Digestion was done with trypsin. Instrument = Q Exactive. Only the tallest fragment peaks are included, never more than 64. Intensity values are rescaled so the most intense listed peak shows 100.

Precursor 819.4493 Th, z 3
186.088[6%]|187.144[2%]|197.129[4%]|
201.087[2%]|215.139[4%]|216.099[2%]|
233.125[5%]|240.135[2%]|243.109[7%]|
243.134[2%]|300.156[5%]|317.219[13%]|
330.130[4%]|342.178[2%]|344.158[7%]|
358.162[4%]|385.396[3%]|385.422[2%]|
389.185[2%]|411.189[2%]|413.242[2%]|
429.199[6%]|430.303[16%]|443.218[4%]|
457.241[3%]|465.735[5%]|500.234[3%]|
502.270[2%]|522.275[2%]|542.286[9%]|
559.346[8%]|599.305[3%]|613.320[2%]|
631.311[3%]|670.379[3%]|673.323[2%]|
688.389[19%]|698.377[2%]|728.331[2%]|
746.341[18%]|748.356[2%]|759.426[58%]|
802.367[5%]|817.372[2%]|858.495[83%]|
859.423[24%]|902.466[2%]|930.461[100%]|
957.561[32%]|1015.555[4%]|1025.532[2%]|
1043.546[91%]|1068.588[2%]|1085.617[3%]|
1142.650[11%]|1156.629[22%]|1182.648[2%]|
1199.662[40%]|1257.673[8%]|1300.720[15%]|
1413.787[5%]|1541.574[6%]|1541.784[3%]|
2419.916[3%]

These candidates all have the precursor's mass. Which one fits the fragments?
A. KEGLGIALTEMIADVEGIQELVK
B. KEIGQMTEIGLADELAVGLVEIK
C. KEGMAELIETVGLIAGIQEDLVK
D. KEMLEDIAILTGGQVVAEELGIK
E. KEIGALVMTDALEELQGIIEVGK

The peptide is KEMLEDIAILTGGQVVAEELGIK (D). Compare the matched b and y ions: 0 for A, 1 for B, 1 for C, 23 for D and 2 for E.

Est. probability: 99%
Peak assignments:
ion	m/z
GQ internal	186.088
LT-CO internal	187.144
LT-H2O internal	197.129
AE internal	201.087
LT internal	215.139
TGG internal	216.099
b2-H2O	240.135
GGQ internal	243.109
LE internal	243.134
DIA internal	300.156
y3	317.219
AEE internal	330.130
GGQV internal	342.178
TGGQ internal	344.158
LED internal	358.162
b3	389.185
DIAI internal	413.242
EDIA internal	429.199
y4	430.303
b8++	465.735
b4	502.270
b9++	522.275
y5	559.346
b5	631.311
y6-H2O	670.379
y6	688.389
b6-H2O	728.331
b6	746.341
y7	759.426
y8	858.495
b7	859.423
a8	902.466
b8	930.461
y9	957.561
a9	1015.555
b9-H2O	1025.532
b9	1043.546
y10-NH3	1068.588
y10	1085.617
y11	1142.650
b10	1156.629
y12-NH3	1182.648
y12	1199.662
b11	1257.673
y13	1300.720
y14	1413.787